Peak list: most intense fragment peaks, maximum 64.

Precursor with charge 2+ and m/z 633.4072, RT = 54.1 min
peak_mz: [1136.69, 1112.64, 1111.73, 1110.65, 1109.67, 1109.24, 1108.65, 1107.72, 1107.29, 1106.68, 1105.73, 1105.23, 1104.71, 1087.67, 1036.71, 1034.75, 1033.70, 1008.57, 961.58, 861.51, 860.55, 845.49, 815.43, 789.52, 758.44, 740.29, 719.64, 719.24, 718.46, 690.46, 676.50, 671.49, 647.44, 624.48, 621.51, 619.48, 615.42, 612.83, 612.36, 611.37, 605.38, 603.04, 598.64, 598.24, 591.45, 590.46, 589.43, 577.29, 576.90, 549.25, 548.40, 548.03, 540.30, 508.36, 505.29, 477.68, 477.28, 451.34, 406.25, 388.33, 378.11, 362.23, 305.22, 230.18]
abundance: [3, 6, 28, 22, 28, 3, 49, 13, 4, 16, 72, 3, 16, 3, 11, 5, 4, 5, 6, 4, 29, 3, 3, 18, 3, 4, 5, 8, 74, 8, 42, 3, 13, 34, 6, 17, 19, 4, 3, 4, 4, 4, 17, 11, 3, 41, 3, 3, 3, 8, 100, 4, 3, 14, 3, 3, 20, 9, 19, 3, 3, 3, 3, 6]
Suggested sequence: (tmtpro)-TALGAPK(tmtpro) - high, 99%
Modified residues: a TMTpro tag on the N-terminus and a TMTpro tag on K7 | Monoisotopic mass: 1264.8000 Da | Explained intensity: 50% | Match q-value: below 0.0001 | Protein match: Uroporphyrinogen-III synthase / response regulator (KY5_3114c, A0A291Q926) | Location: 356-362 | Observed mass: 1264.800 Da | Residues the ladder does not order: none
Identified fragments: 451.34: y1, 548.40: y2, 619.48: y3, 676.50: y4, 789.52: y5, 860.55: y6, 406.25: b1, 477.28: b2, 590.46: b3, 647.44: b4, 718.46: b5, 815.43: b6, 690.46: a5, 624.48: prec-H2O^2, 549.25: y2 13C, 591.45: b3 13C, 861.51: y6 13C

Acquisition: Sample organism: Streptomyces formicae. Sample details: material: whole-cell biomass; medium: SFM agar; time: 5 days growth. Proteins were digested with trypsin. Setup: Orbitrap Eclipse, CID. Fragments were measured at unit resolution, so match them within 0.5 m/z.